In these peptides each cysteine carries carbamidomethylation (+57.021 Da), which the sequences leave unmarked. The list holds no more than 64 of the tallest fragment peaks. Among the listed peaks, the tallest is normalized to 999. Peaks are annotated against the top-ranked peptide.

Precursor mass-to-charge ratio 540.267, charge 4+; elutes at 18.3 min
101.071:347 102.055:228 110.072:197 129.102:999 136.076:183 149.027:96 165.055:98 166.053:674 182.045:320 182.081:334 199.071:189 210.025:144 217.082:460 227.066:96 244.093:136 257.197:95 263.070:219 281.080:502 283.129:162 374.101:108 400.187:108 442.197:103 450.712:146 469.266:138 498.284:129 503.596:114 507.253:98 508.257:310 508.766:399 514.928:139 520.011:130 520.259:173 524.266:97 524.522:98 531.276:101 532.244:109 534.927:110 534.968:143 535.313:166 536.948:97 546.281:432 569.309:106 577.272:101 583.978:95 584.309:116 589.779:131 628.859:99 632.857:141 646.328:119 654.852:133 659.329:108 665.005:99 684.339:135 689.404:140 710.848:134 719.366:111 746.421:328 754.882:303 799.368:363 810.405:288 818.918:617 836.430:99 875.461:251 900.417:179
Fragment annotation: y1 +M[+15.9949] = 166.053, y2 +D = 281.080, b2 +KK = 257.197, b2 2+ = 129.102, b11 2+ = 654.852, b12 2+ +E = 719.366, b13 2+ +A = 754.882, b13 3+ = 503.596, b14 2+ +Q = 818.918, b14 3+ = 546.281, b15 2+ +I = 875.461, b15 3+ = 583.978, b17 3+ +QD = 665.005, y2-CH4SO = 217.082, y2-H2O = 263.070, b14-NH3 2+ = 810.405, prec-CH4SO 4+ = 524.266, internal-QD = 244.093, imm Q = 101.071, imm E = 102.055, imm H = 110.072, prec-CH4SO 4+ isotope = 524.522, b15 3+ isotope = 584.309
First choice: KKALEEETKNHEAQIQDM[+15.9949]
Confidence in the match: probable, 90%
Alternative assignments: nothing close
Mods: oxidation on M18
Backbone bonds with an ion: 8 of 17
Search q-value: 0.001
From protein: Myosin-10 (MYH10, P35580)
Position in protein: 1180-1197
Neutral mass: 2157.039 Da
Peptide ends: one end was not made by the enzyme
Stretches of unproven order: A3-H11

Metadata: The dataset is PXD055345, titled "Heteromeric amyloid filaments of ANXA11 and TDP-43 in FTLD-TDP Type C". The sample derives from Homo sapiens. Conditions of this sample: material: prefrontal cortex, sarkosyl-insoluble filament extract; clinical group: FTLD-TDP type C; extract: sarkosyl-insoluble, chymotrypsin digest; fraction: 1. Digestion of the proteins employed chymotrypsin. The peptide ions were fragmented by HCD; the mass spectrometer was Q Exactive Plus.